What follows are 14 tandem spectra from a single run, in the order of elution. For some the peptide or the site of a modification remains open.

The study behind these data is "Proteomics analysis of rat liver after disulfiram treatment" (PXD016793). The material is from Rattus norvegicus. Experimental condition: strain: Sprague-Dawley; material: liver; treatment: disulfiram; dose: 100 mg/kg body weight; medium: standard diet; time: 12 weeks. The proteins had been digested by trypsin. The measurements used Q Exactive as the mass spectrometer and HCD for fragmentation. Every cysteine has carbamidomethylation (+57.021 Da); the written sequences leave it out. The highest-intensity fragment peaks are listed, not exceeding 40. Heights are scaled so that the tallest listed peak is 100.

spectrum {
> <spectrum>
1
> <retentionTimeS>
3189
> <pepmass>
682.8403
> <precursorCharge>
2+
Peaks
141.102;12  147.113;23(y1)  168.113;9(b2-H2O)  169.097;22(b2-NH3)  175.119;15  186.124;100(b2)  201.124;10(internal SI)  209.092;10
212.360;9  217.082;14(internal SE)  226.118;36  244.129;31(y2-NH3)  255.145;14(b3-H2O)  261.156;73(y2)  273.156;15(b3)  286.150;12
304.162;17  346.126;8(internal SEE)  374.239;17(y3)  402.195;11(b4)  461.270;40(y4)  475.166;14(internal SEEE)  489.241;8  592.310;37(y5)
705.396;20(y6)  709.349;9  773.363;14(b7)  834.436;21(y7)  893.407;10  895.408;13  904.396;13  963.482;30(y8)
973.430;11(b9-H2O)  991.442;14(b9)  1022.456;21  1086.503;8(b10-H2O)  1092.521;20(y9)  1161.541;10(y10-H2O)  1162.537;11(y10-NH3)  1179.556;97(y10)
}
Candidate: GKSEEEIMSINK, confident
Mods: none
Theoretical neutral mass: 1363.6653 Da
Precursor error: +0.5 ppm

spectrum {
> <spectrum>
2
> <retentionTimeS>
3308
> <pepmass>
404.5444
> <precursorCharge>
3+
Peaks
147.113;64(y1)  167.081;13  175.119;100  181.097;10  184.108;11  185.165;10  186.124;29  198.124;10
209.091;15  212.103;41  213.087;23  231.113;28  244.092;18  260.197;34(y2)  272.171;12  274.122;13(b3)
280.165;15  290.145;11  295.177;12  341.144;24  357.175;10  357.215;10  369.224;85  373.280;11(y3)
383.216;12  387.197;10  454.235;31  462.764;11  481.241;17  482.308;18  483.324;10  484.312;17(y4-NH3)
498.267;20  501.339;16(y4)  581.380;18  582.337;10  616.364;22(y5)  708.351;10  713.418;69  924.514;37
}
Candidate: MAAASYDQLLK via the M+1 peak, fairly confident
Mods: none
Theoretical neutral mass: 1209.6064 Da

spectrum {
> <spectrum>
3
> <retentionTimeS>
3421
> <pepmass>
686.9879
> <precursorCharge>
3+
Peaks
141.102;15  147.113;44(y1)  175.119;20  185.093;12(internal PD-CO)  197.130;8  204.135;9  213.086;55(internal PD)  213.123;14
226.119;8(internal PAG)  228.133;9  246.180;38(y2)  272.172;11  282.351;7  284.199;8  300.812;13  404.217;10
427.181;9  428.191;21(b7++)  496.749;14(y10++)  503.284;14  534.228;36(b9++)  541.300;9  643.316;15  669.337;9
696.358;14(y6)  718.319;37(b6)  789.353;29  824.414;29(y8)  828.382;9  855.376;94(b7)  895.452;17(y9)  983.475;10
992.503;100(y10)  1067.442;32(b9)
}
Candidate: GPYREDHPDPAGAYASEVK, fairly confident
Mods: none
Theoretical neutral mass: 2057.9443 Da
Precursor error: -1.2 ppm

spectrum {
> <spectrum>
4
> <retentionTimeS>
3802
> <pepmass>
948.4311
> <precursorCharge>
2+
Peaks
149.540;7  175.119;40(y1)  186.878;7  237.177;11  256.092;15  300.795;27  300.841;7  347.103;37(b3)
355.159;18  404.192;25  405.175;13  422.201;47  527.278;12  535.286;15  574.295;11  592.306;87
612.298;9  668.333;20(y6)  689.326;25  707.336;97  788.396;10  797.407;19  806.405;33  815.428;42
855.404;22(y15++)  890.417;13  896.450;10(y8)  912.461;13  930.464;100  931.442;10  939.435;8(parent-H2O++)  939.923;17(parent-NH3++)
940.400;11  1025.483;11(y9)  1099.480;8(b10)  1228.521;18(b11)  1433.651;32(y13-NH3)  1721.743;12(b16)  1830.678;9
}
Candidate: GECVPGDREVESTSFAR, fairly confident
Mods: only the fixed ones
Theoretical neutral mass: 1894.8479 Da
Precursor error: -0.2 ppm

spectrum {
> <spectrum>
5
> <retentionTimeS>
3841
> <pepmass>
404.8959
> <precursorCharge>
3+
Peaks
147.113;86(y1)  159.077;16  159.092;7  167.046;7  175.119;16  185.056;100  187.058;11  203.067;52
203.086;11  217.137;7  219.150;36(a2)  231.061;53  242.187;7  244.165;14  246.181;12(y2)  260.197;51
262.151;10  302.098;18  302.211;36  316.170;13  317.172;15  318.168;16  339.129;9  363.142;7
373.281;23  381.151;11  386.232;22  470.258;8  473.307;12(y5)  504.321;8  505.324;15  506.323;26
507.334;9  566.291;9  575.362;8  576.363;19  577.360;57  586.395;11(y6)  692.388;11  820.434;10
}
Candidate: FVENHLGVAVK, fairly confident
Mods: none
Theoretical neutral mass: 1211.6663 Da
Precursor error: -0.3 ppm

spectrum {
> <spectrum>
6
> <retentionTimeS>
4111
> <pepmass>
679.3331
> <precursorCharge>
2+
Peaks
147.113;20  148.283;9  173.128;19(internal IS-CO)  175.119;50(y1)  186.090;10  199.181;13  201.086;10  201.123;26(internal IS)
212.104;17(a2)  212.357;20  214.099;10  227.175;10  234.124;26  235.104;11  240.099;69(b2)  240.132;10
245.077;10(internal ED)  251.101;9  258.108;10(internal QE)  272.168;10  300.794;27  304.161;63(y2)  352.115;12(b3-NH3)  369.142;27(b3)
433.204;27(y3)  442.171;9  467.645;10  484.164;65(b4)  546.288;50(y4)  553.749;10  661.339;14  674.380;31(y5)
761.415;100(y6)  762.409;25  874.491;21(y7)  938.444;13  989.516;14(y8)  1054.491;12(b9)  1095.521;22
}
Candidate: (pyro)-QQEDISKLEER, confident
Mods: cyclisation to pyroglutamate on the N-terminus
Theoretical neutral mass: 1356.6521 Da
Precursor error: -0.4 ppm

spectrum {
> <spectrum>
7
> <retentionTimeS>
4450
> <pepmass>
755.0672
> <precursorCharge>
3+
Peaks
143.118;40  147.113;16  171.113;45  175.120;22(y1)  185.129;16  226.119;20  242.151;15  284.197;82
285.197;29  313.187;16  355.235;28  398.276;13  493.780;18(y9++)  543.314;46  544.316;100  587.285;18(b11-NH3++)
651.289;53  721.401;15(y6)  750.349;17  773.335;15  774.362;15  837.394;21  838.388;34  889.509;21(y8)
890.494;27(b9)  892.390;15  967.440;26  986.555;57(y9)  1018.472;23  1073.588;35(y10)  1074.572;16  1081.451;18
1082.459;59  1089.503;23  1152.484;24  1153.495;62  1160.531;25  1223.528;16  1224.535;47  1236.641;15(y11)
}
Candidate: LNGHLANVAHYSPPAPHLQAR, fairly confident
Mods: none
Theoretical neutral mass: 2262.1770 Da
Precursor error: +1.2 ppm
Further peaks fit a co-eluting peptide: GILAADESVGTM(ox)GNR, 2+, precursor 753.87. Ions: b2 171.113, b3 284.197, b4 355.235, y6 651.289, y8 837.394, y12 1223.528

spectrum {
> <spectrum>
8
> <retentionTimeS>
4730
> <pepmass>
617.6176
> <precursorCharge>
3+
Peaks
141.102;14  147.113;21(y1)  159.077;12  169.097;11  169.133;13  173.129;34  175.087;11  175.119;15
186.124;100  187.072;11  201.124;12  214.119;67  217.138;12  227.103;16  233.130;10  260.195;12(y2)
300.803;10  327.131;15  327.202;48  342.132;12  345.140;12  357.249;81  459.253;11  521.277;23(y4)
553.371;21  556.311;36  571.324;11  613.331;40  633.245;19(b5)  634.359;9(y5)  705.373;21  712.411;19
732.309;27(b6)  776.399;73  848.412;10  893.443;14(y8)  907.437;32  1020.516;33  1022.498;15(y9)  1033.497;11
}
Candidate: YNSHMVPEDGSLTCLK, fairly confident
Mods: only the fixed ones
Theoretical neutral mass: 1849.8339 Da
Precursor error: -1.6 ppm

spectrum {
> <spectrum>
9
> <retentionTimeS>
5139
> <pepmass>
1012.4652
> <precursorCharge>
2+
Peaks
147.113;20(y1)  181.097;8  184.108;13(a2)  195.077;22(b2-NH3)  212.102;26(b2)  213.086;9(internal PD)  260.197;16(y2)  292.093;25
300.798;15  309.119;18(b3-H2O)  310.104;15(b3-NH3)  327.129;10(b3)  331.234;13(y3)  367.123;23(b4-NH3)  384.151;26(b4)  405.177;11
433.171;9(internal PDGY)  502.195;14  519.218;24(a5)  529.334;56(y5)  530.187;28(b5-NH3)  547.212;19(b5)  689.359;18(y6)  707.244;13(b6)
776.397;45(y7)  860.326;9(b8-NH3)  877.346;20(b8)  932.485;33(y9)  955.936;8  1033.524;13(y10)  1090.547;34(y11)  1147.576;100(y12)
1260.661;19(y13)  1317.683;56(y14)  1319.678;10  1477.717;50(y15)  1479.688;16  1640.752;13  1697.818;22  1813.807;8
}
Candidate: NPDGYCGLGGTGVSCPTAIK, confident
Mods: only the fixed ones
Theoretical neutral mass: 2022.9139 Da
Precursor error: +1.0 ppm

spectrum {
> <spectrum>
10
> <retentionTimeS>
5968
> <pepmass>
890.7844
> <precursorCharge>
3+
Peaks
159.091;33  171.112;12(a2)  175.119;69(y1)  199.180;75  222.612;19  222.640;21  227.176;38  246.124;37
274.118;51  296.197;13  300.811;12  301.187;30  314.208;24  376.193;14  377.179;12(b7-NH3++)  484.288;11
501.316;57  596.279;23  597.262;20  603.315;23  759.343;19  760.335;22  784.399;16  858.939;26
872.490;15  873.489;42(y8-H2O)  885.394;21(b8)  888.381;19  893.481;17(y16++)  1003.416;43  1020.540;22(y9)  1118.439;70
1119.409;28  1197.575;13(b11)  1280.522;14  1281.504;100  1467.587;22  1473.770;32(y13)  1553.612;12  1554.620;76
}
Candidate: TPQDAEKDPSKPEQVEAQALSVFR, tentative

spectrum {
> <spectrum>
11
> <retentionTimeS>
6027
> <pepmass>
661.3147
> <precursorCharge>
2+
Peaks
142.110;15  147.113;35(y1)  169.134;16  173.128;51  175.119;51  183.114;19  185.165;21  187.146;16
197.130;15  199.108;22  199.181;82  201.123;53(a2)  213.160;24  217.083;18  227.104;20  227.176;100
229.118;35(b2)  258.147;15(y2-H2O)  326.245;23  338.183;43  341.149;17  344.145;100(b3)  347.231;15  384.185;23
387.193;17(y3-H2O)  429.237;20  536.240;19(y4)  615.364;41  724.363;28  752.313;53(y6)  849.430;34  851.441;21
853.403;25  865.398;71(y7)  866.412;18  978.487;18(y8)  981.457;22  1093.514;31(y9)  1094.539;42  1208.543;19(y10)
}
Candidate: LDDILTDMEEK, confident
Mods: none
Theoretical neutral mass: 1320.6119 Da
Precursor error: +2.2 ppm

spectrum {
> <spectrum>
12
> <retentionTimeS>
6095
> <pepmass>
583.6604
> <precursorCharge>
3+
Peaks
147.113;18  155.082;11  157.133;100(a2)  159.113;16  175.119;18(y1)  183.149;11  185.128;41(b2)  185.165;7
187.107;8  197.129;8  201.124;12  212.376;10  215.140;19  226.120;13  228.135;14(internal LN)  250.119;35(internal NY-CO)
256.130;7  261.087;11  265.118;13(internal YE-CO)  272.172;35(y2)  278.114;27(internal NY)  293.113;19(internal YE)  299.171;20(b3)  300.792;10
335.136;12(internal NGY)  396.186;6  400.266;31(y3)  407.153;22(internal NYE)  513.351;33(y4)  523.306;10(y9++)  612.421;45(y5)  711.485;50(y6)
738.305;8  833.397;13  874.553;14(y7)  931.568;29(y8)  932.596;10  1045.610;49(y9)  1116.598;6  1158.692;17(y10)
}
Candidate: ALNYEINGYVVIKPR, confident
Mods: none
Theoretical neutral mass: 1747.9621 Da
Precursor error: -1.6 ppm

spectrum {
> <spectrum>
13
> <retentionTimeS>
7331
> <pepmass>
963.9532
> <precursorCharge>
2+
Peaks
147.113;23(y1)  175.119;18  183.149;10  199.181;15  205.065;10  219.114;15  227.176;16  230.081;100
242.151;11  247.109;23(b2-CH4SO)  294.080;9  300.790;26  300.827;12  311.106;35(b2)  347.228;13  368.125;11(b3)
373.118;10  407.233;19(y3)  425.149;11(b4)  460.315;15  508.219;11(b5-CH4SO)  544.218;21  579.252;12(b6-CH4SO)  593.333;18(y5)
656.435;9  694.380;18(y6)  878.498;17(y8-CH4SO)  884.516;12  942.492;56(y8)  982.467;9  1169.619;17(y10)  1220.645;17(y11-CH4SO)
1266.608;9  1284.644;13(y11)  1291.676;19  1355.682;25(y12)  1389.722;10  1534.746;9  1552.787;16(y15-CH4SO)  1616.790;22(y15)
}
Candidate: YM(ox)GGFADNITFTSVM(ox)LK, confident
Mods: oxidation on M2 and oxidation on M15
Theoretical neutral mass: 1925.8903 Da
Precursor error: +0.8 ppm

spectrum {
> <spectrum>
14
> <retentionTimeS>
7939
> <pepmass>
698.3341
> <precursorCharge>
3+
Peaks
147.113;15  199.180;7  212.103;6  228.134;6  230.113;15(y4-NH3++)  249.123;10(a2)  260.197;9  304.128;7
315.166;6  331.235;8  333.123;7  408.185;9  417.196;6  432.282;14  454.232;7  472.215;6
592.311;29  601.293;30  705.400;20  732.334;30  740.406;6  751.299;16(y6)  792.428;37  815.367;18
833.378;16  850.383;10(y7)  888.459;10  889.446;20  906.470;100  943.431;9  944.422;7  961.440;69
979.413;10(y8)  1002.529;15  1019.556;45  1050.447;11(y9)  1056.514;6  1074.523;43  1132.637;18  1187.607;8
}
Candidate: EFPGLADVTIAEVDCTAER, tentative
Further peaks fit a co-eluting peptide: KAGGTGEMTQLLNSLCTAIK, 3+, precursor 698.36. Ions: y1 147.113, y2 260.197, y3 331.235, y4 432.282, y5 592.311, b7 601.293, y6 705.400, b8 732.334, y7 792.428, b9 833.378, y8 906.470, b10 961.440, y9 1019.556, b11 1074.523, y10 1132.637, b12 1187.607